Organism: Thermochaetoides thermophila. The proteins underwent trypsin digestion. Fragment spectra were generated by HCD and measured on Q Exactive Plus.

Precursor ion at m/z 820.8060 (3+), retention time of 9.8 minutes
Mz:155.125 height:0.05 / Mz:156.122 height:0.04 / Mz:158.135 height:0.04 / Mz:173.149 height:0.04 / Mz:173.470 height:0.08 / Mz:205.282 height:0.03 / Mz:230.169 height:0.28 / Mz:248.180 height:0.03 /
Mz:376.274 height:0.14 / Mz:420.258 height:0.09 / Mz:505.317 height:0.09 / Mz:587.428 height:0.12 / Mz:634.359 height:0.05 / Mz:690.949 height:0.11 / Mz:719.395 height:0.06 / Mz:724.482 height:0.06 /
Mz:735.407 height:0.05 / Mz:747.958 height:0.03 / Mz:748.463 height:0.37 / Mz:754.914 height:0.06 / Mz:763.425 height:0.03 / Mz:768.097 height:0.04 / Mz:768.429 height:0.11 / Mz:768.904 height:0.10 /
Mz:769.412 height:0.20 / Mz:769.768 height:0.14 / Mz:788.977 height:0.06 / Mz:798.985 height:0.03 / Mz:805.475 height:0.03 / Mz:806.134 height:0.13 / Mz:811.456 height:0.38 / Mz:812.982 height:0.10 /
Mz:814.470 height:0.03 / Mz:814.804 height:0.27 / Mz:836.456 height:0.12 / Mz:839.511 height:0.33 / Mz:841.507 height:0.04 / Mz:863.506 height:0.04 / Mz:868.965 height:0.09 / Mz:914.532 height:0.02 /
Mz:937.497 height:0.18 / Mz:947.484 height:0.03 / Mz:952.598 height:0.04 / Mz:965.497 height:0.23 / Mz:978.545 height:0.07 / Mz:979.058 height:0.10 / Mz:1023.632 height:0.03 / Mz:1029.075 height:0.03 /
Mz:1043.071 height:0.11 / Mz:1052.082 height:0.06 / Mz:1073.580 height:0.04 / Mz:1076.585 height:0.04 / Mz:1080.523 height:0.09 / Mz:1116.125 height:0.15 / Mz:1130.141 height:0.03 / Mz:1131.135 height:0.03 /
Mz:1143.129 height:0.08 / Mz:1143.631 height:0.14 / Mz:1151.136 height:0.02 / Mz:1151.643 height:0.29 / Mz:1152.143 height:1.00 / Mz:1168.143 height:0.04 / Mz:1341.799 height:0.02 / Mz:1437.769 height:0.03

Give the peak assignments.
811.456 [y10(2+)], 748.463 [b7(2+)], 839.511 [b3], 230.169 [whole tag], 814.804 [precursor-H2O(3+)], 965.497 [y6], 937.497 [y12(2+)], 376.274 [y1], 587.428 [b1], 836.456 [y5], 690.949 [b6(2+)], 1043.071 [b12(2+)], 812.982 [b8(2+)], 505.317 [y2], 420.258 [b3(2+)], 1080.523 [y7], 868.965 [y11(2+)], 978.545 [b11(2+)], 754.914 [y9(2+)], 724.482 [b2], 719.395 [y8(2+)], 735.407 [y4], 634.359 [y3], 863.506 [b9(2+)], 952.598 [b4], 947.484 [y6-H2O], 1023.632 [b5], 1437.769 [y8]

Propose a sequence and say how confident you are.
[TMT6plex]-K[TMT6plex]HDLAK[TMT6plex]DETTEEK[TMT6plex]
Reliability: 0.99

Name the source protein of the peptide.
Proteasome subunit alpha type (CTHT_0064110, G0SEK9, Chaetomium thermophilum), residues 239 to 251.

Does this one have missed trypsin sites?
2 (after K1 and K6).